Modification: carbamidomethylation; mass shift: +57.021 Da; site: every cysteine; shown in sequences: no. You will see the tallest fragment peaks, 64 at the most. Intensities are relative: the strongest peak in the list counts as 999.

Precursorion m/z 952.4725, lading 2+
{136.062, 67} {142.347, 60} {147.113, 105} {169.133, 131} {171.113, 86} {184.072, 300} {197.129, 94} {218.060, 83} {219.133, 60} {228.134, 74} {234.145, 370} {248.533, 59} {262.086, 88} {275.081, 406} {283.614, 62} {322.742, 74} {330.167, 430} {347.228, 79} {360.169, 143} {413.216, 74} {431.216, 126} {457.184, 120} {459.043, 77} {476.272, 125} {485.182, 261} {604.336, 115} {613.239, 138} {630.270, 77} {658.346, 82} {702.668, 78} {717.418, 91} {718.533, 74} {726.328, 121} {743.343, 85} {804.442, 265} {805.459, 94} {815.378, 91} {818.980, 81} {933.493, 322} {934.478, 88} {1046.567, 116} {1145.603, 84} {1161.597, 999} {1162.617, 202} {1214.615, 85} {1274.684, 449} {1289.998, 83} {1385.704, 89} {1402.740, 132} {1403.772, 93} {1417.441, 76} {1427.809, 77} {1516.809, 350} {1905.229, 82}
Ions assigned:
- 147.11: y1
- 171.11: internal GL
- 218.06: b2
- 228.13: internal LN
- 234.15: y2
- 275.08: b3
- 330.17: internal LES
- 347.23: y3
- 413.22: internal GLNQ
- 476.27: y4
- 485.18: b5-NH3
- 604.34: y5
- 613.24: b6-NH3
- 630.27: b6
- 717.42: y6
- 726.33: b7-NH3
- 743.34: b7
- 804.44: y7
- 933.49: y8
- 1046.57: y9
- 1161.60: y10
- 1274.68: y11
- 1385.70: y12-NH3
- 1402.74: y12
- 1516.81: y13
Proposed sequence: GCGLNQIDLESLQEISK
Estimated confidence: near certain
Modified residues: only the fixed ones
Theoretical neutral mass: 1902.9357 Da
Matched intensity: 66%
Bond coverage: 15 of 16
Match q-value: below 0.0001

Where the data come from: Taxonomy: Trichoplax sp. H2. The digesting enzyme was trypsin. MS instrument: Q Exactive | fragmentation: HCD.